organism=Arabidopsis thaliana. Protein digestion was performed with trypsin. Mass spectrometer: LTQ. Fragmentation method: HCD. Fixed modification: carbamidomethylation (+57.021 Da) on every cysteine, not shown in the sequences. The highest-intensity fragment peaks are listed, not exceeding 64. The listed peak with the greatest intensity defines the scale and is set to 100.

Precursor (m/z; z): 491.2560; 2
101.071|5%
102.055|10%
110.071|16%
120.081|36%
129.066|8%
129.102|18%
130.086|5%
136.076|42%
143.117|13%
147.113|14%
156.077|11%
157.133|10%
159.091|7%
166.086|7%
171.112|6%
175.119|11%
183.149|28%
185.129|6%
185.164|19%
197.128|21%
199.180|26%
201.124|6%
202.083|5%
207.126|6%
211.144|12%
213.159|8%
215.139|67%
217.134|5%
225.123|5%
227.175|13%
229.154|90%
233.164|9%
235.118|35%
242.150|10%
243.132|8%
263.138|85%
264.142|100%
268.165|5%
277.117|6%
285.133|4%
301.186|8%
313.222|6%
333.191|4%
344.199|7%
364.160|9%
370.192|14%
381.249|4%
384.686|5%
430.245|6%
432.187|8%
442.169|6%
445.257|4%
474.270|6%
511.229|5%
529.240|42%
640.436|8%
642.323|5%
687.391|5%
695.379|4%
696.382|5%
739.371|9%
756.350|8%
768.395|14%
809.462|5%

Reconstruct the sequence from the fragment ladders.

At charge 2+, a precursor m/z of 491.2560 gives a neutral mass of 980.497 Da.

y ions read from the C-terminal end; the starting point is water plus a proton (19.018):
y1 166.086: +147.068 = F
y3 432.187: +266.101 = a gap (could be E + H, in either order)
y4 529.240: +97.053 = P
y5 642.323: +113.083 = L/I
y6 739.371: +97.048 = P
From the final y ion to the whole peptide (MH+): 242.13 = a gap (could be E + L/I, or K + N, in either order)

b-ion ladder, read starting at the N-terminus, from a single proton (1.007):
b2 243.132: +242.125 = a gap (could be E + L/I, or K + N, in either order)
b ion 687.391: +444.259 = an unassigned stretch
From the last b ion to the whole peptide (MH+, less water): 276.10 = a gap (could be E + F, in either order)

b 687.391 plus y 432.187 differs from the neutral mass plus two protons by 137.07 = H
b 687.391 plus y 166.086 differs from the neutral mass plus two protons by 129.03 = E

That gives <gap 242.125>PLPHEF; these steps do not settle the rest. Read L as L or I.

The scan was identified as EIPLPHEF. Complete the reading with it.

EI weighs 242.127, for the gap of 242.125.
Calculated mass 980.497 Da; observed 980.497 Da.

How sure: 99%
Assignments: 102.055 (a1), 110.071 (imm(H)), 120.081 (imm(F)), 166.086 (y1), 215.139 (a2), 225.123 (b2-18), 243.132 (b2), 277.117 (y2-18), 344.199 (b6^2), 364.160 (int PHE), 370.192 (y6^2), 432.187 (y3), 445.257 (int PLPH), 511.229 (y4-18), 529.240 (y4), 642.323 (y5), 687.391 (b6), 739.371 (y6)